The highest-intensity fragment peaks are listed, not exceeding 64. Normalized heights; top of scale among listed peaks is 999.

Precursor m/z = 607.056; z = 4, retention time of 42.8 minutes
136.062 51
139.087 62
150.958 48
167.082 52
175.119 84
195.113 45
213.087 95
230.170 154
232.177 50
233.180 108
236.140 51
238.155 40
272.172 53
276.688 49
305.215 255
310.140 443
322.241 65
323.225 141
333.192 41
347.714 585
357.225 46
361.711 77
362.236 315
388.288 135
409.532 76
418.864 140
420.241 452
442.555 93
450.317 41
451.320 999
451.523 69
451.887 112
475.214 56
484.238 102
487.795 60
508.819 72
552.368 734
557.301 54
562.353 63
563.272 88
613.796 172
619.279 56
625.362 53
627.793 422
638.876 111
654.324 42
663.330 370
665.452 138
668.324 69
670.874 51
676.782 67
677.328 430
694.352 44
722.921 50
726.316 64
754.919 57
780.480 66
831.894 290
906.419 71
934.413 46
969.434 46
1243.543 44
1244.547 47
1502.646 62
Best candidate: [+304.2071]-DHS[+79.9663]NNDREVPPDITK[+304.2071] - 0.99
Mods: a TMTpro tag on the N-terminus, phosphorylation on S3 and a TMTpro tag on K15
Monoisotopic mass: 2424.1932 Da
Share of listed intensity explained: 53%
Bond coverage: 8 of 14
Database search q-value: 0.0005
Protein: THO complex subunit 2 (Thoc2, B1AZI6)
Location: 1484-1498
Species: Mus musculus
Peak identities:
136.062 51 ?
139.087 62 ?
150.958 48 ?
167.082 52 ?
175.119 84 ?
195.113 45 int PP
213.087 95 int PD
230.170 154 ?
232.177 50 ?
233.180 108 ?
236.140 51 ?
238.155 40 ?
272.172 53 ?
276.688 49 y(2)(2+)
305.215 255 intact tag
310.140 443 int PPD
322.241 65 ?
323.225 141 ?
333.192 41 ?
347.714 585 ?
357.225 46 ?
361.711 77 ?
362.236 315 ?
388.288 135 ?
409.532 76 ?
418.864 140 ?
420.241 452 b(1)
442.555 93 ?
450.317 41 ?
451.320 999 y(1)
451.523 69 b(8)(3+)
451.887 112 ?
475.214 56 ?
484.238 102 ?
487.795 60 y(6)(2+)
508.819 72 ?
552.368 734 y(2)
557.301 54 b(2)
562.353 63 ?
563.272 88 b(7)-H3PO4(2+)
613.796 172 ?
619.279 56 ?
625.362 53 ?
627.793 422 b(8)-H3PO4(2+)
638.876 111 ?
654.324 42 ?
663.330 370 ?
665.452 138 y(3)
668.324 69 ?
670.874 51 ?
676.782 67 b(8)(2+)
677.328 430 b(9)-H3PO4(2+)
694.352 44 ?
722.921 50 ?
726.316 64 b(9)(2+)
754.919 57 ?
780.480 66 y(4)
831.894 290 b(12)-H3PO4(2+)
906.419 71 ?
934.413 46 ?
969.434 46 b(6)-H3PO4
1243.543 44 ?
1244.547 47 ?
1502.646 62 ?

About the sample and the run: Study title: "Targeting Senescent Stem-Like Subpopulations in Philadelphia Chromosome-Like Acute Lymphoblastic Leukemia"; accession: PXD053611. The analysed material came from Mus musculus. Sample details: run type: fraction series; material: leukemia cells from xenograft; health: CRLF2-rearranged Ph-like B-cell acute lymphoblastic leukemia; treatment: ruxolitinib in vivo; extract: TiO2 phosphopeptide enrichment; mixed channels: ruxolitinib 0, 3, 7, 28, 56 days in two xenograft models; fraction: 10. Enzyme used for proteolysis: trypsin. Recorded with HCD fragmentation (instrument: Q Exactive HF).